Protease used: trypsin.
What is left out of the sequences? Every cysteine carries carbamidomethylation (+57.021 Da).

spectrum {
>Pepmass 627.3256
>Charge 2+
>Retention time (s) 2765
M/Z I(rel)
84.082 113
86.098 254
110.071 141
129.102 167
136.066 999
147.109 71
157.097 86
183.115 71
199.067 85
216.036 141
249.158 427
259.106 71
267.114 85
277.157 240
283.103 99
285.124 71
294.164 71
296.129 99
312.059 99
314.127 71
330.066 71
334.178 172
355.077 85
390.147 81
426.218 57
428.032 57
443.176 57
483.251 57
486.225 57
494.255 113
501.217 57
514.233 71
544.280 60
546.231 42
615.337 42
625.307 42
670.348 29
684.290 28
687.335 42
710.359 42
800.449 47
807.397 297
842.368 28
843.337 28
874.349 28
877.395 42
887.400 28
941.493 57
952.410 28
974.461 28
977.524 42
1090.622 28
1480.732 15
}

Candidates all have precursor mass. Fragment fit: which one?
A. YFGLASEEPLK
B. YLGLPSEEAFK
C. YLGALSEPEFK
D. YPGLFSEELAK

Answer: B, YLGLPSEEAFK.

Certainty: secure
Peak identities: 249.158 -> a2, 807.397 -> y7, 86.098 -> Imm-L/I, 277.157 -> b2, 334.178 -> b3, 129.102 -> y1-18, 84.082 -> Imm-K-17, 494.255 -> y4, 147.109 -> y1, 443.176 -> PSEE internal, 710.359 -> y6, 977.524 -> y9, 1090.622 -> y10